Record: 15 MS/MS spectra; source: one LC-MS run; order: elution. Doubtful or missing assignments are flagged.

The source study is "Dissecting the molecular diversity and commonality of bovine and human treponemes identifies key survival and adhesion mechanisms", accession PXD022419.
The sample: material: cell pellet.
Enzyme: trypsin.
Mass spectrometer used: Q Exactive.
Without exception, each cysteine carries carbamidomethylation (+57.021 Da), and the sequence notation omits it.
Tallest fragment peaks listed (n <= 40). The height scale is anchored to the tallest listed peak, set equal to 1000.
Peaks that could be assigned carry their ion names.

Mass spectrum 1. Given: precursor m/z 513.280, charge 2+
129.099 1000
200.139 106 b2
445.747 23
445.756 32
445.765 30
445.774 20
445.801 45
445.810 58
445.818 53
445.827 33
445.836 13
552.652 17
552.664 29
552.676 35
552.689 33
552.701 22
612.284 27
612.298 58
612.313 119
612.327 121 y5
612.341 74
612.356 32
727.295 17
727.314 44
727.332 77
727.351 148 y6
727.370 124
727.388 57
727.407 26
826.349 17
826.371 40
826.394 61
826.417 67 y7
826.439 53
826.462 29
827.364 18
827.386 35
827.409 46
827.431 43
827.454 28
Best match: AKVDSVHNR
ID confidence: 0.90
Not ruled out: nothing close
Molecular formula: C42H72N16O14
From protein: Large ribosomal subunit protein bL17 (rplQ, A0AA87TFS5)
Location: 55-63

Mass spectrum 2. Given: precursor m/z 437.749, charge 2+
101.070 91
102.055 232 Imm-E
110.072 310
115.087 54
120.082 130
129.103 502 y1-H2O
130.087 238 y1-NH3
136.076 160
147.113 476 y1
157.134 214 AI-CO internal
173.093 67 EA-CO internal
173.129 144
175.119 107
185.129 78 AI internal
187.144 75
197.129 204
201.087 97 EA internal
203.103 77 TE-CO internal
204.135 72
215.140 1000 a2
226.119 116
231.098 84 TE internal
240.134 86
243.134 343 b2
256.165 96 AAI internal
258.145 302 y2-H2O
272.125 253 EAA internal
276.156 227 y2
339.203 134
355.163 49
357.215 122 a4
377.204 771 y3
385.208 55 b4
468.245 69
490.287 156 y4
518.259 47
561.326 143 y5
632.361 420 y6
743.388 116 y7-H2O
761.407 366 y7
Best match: IEAAITEK
ID confidence: 0.99
Not ruled out: nothing close
Molecular formula: C38H67N9O14
From protein: TDP-4-keto-6-deoxy-D-glucose transaminase (HMPREF9195_00279, A0AA87NRI5)
Location: 112-119

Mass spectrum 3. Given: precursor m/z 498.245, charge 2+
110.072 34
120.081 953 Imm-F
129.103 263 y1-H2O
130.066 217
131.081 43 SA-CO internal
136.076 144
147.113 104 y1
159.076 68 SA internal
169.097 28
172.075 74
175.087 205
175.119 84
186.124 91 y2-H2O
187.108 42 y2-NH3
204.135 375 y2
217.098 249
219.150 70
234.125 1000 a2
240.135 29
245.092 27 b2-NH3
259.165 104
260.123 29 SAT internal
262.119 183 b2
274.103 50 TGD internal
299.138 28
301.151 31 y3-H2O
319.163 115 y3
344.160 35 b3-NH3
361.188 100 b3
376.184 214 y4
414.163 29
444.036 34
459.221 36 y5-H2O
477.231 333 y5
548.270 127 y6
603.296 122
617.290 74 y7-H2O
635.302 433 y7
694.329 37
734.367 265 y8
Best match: NFVSATGDGK
ID confidence: 0.99
Not ruled out: nothing close
Molecular formula: C42H66N12O16
From protein: Methyl-accepting chemotaxis protein (HMPREF9195_00141, A0AA87NTB4)
Location: 471-480

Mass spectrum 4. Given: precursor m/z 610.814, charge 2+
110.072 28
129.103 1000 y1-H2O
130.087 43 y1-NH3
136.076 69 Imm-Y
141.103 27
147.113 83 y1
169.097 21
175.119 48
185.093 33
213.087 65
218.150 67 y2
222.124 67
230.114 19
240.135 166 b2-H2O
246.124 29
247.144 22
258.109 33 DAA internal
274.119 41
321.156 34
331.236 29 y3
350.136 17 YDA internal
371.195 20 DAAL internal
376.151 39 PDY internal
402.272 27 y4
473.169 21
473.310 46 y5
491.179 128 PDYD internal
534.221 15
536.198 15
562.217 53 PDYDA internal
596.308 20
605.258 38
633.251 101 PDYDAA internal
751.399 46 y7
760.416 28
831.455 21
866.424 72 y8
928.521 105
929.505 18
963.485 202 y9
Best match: EKPDYDAALAK
ID confidence: 0.99
Not ruled out: nothing close
Molecular formula: C54H85N13O19
From protein: Lipoprotein (HMPREF9195_00249, A0AA87NRG9)
Location: 153-163

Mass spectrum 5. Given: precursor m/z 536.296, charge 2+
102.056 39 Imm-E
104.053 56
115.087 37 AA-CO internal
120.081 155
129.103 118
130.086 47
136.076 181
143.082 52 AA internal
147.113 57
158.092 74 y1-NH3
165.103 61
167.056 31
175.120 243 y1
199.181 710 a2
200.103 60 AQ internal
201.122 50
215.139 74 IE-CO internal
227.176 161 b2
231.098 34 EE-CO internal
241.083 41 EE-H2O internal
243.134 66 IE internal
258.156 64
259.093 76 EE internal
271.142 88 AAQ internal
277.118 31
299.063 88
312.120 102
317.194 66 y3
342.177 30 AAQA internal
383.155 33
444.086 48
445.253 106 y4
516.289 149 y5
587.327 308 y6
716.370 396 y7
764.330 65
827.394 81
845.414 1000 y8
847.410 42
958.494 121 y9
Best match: IIEEAAQAAR
ID confidence: 0.99
Not ruled out: nothing close
Molecular formula: C45H78N14O16
From protein: tRNA-specific 2-thiouridylase MnmA (mnmA, A0AA87TEB1)
Location: 51-60

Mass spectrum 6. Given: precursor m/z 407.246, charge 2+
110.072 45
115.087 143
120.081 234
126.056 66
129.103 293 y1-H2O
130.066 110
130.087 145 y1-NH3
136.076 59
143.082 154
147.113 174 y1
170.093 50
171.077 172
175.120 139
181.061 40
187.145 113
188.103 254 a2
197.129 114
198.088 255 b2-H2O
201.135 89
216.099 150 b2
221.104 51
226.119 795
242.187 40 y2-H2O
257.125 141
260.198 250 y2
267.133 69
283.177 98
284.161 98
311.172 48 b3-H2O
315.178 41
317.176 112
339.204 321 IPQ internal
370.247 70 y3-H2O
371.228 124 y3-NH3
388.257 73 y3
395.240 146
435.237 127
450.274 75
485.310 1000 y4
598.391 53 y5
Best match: NTIPQLK
ID confidence: 0.99
Not ruled out: nothing close
Molecular formula: C36H64N10O11
From protein: Oligopeptide/dipeptide ABC transporter, ATP-binding protein domain (HMPREF9195_01270, A0AA87NUN2)
Location: 316-322

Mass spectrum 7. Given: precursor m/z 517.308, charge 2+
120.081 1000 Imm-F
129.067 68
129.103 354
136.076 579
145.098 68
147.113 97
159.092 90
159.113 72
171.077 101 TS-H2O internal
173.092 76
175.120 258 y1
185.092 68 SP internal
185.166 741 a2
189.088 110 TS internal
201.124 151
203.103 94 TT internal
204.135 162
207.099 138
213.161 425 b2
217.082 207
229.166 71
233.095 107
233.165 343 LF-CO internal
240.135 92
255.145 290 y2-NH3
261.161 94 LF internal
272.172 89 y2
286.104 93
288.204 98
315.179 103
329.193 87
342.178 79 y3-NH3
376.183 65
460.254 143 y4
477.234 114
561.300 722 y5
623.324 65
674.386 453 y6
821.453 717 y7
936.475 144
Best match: VLFITTSPR
ID confidence: 0.99
Not ruled out: nothing close
Molecular formula: C48H80N12O13
From protein: AlwI restriction endonuclease (HMPREF9195_00331, A0AA87NUA6)
Location: 9-17

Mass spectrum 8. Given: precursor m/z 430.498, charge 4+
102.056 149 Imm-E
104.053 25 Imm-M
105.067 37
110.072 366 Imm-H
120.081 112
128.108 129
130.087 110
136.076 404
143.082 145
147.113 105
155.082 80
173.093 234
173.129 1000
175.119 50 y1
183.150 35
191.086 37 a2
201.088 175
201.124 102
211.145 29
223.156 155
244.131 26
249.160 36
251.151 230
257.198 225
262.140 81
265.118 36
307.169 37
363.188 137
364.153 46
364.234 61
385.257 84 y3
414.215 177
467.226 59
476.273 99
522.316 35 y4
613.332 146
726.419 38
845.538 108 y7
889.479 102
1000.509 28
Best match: SMEDIGIKPIIHPIR
ID confidence: 0.90
Not ruled out: nothing close
Molecular formula: C77H131N21O21S
From protein: Peptidase T (HMPREF9195_00208, A0AA87NU30)
Location: 335-349
Likely interfering peptide: SIAEYLHITDK [z=3] - 147.113 = y1; 201.124 = b2; 262.140 = y2; 363.188 = y3; 476.273 = y4; 613.332 = y5; 726.419 = y6; 889.479 = y7

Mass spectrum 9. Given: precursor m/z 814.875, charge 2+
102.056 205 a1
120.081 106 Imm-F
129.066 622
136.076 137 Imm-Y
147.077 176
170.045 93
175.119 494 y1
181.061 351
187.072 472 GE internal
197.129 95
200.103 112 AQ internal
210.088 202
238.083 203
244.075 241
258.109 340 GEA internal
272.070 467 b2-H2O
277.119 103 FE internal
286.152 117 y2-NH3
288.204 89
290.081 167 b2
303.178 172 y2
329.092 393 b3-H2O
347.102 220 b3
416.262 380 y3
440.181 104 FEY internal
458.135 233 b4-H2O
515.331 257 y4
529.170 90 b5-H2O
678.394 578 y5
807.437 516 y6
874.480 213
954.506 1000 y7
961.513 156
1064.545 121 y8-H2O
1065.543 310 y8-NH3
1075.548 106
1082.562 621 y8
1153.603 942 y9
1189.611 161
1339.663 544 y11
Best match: ECGEAQFEYVLQR
ID confidence: 0.99
Not ruled out: nothing close
Molecular formula: C70H105N19O24S
From protein: Uncharacterized protein (HMPREF9195_01359, A0AA87TGH2)
Location: 28-40

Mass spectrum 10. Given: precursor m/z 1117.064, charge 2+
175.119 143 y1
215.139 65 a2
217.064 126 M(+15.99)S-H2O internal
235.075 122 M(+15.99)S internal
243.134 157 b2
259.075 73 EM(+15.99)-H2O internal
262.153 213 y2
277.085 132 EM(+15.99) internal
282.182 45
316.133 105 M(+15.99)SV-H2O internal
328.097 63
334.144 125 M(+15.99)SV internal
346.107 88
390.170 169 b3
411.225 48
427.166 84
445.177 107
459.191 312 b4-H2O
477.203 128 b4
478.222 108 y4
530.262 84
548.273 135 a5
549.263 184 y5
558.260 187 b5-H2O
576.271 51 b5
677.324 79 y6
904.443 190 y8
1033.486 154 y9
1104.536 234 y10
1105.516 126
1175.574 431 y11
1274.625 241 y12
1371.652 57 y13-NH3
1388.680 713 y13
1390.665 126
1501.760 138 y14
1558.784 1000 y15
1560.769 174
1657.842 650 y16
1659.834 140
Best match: LEM(+15.99)SVVGINVAAENLQASESR
ID confidence: 0.99
Not ruled out: nothing close
Molecular formula: C92H157N27O35S
From protein: Flagellin (HMPREF9195_01236, A0AA87NQR5)
Location: 224-244

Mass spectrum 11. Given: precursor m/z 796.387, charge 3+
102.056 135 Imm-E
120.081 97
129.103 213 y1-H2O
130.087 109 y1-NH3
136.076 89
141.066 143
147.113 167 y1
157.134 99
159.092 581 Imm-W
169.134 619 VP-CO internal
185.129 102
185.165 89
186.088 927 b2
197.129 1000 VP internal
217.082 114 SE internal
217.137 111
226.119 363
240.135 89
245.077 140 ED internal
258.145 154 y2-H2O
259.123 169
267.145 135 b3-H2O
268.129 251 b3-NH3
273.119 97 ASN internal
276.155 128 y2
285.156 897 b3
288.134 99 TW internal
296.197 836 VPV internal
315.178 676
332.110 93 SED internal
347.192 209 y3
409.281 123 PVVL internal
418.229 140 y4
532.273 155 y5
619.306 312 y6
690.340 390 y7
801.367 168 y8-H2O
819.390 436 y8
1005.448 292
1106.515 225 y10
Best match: NAVPVVLSEDEQTWEASNAAEK
ID confidence: 0.99
Not ruled out: nothing close
Molecular formula: C102H159N27O39
From protein: ADP-ribosylglycohydrolase (HMPREF9195_01188, A0AA87NMG5)
Location: 13-34

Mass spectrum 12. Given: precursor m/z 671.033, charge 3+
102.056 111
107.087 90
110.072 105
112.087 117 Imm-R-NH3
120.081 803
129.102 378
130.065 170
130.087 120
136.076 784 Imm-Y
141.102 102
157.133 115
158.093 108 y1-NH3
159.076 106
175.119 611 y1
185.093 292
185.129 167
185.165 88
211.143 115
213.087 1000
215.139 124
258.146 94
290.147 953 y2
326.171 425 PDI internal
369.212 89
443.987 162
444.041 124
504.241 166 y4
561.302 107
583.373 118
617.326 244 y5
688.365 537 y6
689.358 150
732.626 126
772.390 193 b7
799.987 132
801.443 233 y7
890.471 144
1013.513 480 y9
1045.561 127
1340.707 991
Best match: YPLVSPDIIPDIAIVDDR
ID confidence: 0.90
Not ruled out: nothing close
Molecular formula: C92H147N21O29

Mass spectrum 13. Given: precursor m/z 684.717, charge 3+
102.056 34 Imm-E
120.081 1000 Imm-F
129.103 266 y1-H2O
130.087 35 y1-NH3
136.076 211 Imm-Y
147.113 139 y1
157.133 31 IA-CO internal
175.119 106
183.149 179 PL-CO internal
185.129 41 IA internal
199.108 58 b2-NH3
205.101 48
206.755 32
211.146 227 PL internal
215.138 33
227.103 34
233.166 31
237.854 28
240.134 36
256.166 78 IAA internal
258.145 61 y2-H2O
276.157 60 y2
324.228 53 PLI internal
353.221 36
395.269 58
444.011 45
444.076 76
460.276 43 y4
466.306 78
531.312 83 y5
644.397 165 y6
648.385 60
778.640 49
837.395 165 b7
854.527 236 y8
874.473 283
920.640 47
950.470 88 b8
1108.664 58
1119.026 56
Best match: KSVYETEIFTPLIAAIEK
ID confidence: 0.90
Not ruled out: nothing close
Molecular formula: C96H154N20O29
From protein: Alanine--tRNA ligase (alaS, A0AA87NP49)
Location: 247-264

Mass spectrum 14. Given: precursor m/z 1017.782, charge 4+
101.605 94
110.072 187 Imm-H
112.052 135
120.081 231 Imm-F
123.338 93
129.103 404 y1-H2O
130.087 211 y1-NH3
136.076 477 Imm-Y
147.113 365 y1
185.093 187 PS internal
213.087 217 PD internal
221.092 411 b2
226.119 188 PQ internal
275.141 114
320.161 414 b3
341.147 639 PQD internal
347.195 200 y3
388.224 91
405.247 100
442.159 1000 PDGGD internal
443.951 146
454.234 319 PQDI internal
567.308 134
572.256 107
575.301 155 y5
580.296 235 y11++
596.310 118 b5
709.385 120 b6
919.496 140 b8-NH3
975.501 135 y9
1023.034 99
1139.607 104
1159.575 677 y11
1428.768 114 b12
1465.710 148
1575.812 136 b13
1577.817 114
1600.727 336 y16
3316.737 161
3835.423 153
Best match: YGVIYLLNNHQLFKPQDIIVVPDGGDPSGETIEVAEK
ID confidence: 0.90
Not ruled out: nothing close
Molecular formula: C185H287N45O58
From protein: ArgE/DapE family peptidase (HMPREF9195_02074, A0AA87TE75)
Location: 168-204

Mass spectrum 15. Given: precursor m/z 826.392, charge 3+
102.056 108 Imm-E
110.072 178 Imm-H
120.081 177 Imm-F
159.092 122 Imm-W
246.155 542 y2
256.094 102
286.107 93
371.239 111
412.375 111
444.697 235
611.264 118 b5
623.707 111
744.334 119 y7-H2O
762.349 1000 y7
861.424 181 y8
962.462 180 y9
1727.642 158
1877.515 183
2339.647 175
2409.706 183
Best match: MENVHFNVTSEGGLTVGGTWDAR
ID confidence: 0.60
Not ruled out: nothing close